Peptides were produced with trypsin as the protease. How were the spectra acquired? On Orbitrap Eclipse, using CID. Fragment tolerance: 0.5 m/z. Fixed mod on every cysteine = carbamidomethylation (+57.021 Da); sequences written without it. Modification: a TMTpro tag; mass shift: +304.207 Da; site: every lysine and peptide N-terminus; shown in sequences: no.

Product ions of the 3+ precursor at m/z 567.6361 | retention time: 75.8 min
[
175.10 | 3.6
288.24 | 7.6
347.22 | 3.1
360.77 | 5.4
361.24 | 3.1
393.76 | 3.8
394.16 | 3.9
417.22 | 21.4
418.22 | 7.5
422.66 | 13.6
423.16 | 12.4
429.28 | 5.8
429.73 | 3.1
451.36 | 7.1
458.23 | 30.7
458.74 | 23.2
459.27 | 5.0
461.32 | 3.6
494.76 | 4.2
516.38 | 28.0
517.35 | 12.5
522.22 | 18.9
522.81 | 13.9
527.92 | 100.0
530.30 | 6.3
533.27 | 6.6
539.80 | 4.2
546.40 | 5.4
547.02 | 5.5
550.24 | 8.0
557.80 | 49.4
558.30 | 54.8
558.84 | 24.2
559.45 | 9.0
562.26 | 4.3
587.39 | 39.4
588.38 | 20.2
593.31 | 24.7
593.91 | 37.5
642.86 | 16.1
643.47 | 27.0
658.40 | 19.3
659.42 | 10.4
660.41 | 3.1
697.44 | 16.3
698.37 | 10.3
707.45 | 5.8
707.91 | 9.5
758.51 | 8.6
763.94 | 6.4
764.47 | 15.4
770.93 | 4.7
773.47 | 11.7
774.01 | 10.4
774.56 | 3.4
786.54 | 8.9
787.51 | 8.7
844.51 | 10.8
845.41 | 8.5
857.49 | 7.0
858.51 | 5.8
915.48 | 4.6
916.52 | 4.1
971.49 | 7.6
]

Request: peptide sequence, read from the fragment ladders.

A neutral mass of 1699.886 Da follows from the precursor at m/z 567.6361 with charge 3+.

Stepping through the y ions from the C-terminus, beginning from water plus a proton (19.018):
y1 175.10: +156.08 = R
y2 288.24: +113.14 = L/I
y3 417.22: +128.98 = E
y4 516.38: +99.16 = V
y5 587.39: +71.01 = A
y6 658.40: +71.01 = A
y7 786.54: +128.14 = Q
y8 857.49: +70.95 = A
Delta mass, final y ion to intact peptide (MH+): 843.40 = a gap, left open

For the b series, read from the N-terminus and start from a proton (1.007):
b? 697.44: +696.43 = a gap, left open
b? 844.51: +147.07 = F
b? 915.48: +70.97 = A

From these steps alone: <gap 696.43>FAQAAVELR. Read L as L or I.

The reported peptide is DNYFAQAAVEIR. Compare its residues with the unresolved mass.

(+304.21)-DNY accounts for the 696.43 gap (calc. 696.340).
The peptide's calculated mass is 1699.885 Da.

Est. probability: 0.99
Peaks accounted for:
175.10 y1
288.24 y2
393.76 y7++
417.22 y3
418.22 y3 isotope
429.28 y8++
458.23 b5++
516.38 y4
522.22 b6++
557.80 b7++
587.39 y5
588.38 y5 isotope
593.31 b8++
642.86 b9++
658.40 y6
659.42 y6 isotope
697.44 b3
707.45 b10++
763.94 b11++
786.54 y7
844.51 b4
857.49 y8
915.48 b5